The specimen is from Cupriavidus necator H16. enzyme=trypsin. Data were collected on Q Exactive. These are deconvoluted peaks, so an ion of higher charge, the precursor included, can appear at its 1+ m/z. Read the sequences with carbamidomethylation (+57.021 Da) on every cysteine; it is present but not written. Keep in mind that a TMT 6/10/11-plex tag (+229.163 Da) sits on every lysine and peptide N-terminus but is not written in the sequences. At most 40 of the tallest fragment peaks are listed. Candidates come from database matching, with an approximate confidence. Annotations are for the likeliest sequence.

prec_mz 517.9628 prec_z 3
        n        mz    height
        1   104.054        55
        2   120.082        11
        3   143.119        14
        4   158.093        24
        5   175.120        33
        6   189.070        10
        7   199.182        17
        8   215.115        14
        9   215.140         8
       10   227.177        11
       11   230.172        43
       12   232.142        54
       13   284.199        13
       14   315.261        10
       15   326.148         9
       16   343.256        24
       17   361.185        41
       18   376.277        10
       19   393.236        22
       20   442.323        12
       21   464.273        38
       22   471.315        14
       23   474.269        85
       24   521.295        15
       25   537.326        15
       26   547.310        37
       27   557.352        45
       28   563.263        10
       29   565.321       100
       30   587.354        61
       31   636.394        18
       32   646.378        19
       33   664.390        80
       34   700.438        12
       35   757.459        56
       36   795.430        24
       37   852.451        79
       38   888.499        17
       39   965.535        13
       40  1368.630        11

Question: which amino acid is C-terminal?
That is arginine (R).

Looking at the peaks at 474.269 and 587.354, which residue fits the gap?
A gap of 113.085 fits leucine or isoleucine (L/I), residue mass 113.084.

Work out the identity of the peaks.
  175.120 y1
  232.142 y2
  361.185 y3
  474.269 y4
  587.354 y5
  700.438 y6
  757.459 y7
  888.499 y8
  393.236 b1
  464.273 b2
  565.321 b3
  664.390 b4
  795.430 b5
  852.451 b6
  965.535 b7
  158.093 y1-NH3
  215.115 y2-NH3
  547.310 b3-H2O
  646.378 b4-H2O
  537.326 a3
  636.394 a4
  189.070 int MG
  199.182 int LL-CO
  227.177 int LL
  284.199 int GLL
  104.054 imm. M
  230.172 tag ion

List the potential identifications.
YATVMGLLLEGR (confidence 99%)

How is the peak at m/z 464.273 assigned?
The signal at m/z 464.273 corresponds to b2, namely the first 2 residues (YA), charge 1+.

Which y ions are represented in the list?
y1, y2, y3, y4, y5, y6, y7 and y8.

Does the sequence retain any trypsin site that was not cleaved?
Missed sites: 0.